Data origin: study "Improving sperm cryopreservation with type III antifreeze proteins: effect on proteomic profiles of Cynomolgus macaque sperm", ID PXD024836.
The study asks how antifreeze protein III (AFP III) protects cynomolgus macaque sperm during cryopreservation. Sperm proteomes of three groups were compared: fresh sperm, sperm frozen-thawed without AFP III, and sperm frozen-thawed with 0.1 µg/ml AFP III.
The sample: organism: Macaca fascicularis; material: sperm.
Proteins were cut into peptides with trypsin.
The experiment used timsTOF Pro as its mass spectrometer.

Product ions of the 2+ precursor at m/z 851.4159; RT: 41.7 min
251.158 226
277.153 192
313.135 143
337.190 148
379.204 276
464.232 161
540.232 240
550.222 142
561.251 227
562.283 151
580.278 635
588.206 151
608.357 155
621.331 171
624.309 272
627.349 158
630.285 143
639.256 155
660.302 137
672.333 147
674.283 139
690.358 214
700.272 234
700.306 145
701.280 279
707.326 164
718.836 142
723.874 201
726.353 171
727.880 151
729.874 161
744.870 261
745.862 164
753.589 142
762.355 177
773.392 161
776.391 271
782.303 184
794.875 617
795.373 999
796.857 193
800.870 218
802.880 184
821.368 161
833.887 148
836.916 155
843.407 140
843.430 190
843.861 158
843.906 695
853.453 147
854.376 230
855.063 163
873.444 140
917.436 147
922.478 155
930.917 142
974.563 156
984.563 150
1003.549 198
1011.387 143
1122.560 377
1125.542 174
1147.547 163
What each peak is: {"277.153": "y2-NH3", "379.204": "b3", "580.278": "b5", "660.302": "b6-NH3", "700.272": "y5", "726.353": "y12 2+", "776.391": "b7", "794.875": "y13 2+", "795.373": "y13 2+ 13C", "984.563": "b9-H2O", "1122.560": "y9"}
Likeliest peptide: LHQNSPVLIC[+57.0215]MDFK
Confidence: good
PTMs: carbamidomethylation on C10; Molecular formula: C75H120N20O21S2; Cleavages seen: 6 of 13; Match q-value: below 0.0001; Neutral mass: 1700.817 Da; Stretches of unproven order: N4-S5, P6-V7, C10-K14